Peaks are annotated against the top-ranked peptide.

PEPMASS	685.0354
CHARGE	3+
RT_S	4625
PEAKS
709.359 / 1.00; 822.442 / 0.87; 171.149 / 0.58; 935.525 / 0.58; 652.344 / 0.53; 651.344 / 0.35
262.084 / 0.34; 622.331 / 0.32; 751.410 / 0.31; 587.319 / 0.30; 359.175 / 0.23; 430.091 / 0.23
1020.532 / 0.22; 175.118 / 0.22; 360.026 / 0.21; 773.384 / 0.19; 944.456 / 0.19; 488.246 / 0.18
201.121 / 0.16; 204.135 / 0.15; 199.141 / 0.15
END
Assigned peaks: 171.15 [a(2)]; 175.12 [y(1)]; 199.14 [b(2)]; 201.12 [internal LS]; 622.33 [y(5)]; 709.36 [y(6)]; 773.38 [b(8)-H2O]; 822.44 [y(7)]; 935.53 [y(8)]
Top hit: VVEGFGTTIDVILSNGYLR
Reliability: high, 90%
Calculated mass: 2052.0892 Da
Intensity explained: 56%
Backbone bonds with an ion: 6 of 18
Source protein: Eukaryotic translation initiation factor 5B (FUN12, P39730)
Location: 639-657
Measured neutral mass: 2052.084 Da
Stretches of unproven order: E3-V11, N15-L18

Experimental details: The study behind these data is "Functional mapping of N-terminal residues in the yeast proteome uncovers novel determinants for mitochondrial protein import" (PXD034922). Sample organism: Saccharomyces cerevisiae. The study tests whether N-terminal acetyltransferases NatA, NatB and NatC bind translating ribosomes that make specific sets of proteins, especially mitochondrial precursors for NatC. Protein A-tagged catalytic subunits (Ard1p, Nat3p, Mak3p) were immunoprecipitated by selective translating ribosome affinity purification, with an untagged strain as control. Co-purified proteins were identified by label-free LC-MS/MS in two independent experiments. The sample: strain: BY4741; material: cells; genotype: ARD1-protein A tagged; treatment: bait Ard1p (NatA); extract: IgG affinity purification of translating ribosomes (sel-TRAP). The digesting enzyme was trypsin. Instrument: Q Exactive; fragmentation: HCD.